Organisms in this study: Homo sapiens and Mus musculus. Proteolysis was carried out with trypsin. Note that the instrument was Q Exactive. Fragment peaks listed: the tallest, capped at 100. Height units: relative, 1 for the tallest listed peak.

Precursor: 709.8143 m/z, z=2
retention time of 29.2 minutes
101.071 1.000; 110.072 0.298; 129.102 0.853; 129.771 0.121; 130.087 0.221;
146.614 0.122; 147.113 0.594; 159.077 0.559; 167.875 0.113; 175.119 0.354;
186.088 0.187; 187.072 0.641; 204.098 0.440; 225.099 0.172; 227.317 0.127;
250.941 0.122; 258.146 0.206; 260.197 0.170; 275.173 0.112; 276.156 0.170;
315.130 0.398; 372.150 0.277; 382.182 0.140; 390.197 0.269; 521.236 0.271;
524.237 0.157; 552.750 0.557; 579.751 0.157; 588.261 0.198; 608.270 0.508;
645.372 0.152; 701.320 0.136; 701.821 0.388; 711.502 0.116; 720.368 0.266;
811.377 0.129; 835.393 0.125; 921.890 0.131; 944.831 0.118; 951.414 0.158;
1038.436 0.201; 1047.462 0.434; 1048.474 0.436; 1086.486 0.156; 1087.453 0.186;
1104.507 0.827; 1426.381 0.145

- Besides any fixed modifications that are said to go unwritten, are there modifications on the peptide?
  No, none.

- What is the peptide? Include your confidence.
  DAQGPDDAKMNEK (0.99)

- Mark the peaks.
  101.071 [Imm-Q], 129.102 [y1-H2O+], 1104.507 [y10+], 187.072 [b2+], 147.113 [y1+], 159.077 [a2+], 552.750 [y10++], 608.270 [y11-NH3++], 1048.474 [y9+ 13C], 1047.462 [y9+], 315.130 [b3+], 372.150 [b4+], 521.236 [y4+], 390.197 [y3+], 720.368 [y6+], 130.087 [y1-NH3+], 258.146 [y2-H2O+], 186.088 [int QG], 1087.453 [y10-NH3+], 276.156 [y2+], 524.237 [y9++], 1086.486 [y10-H2O+], 835.393 [y7+]

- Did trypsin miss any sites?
  1 in total, after K9.

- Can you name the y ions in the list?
  y1, y2, y3, y4, y6, y7, y9 and y10.

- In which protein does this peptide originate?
  Sister chromatid cohesion protein PDS5 homolog B (PDS5B, Q9NTI5, Homo sapiens), residues 1052 to 1064.

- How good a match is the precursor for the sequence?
  By calculation the m/z is 709.8145, which means an error of -0.2 ppm.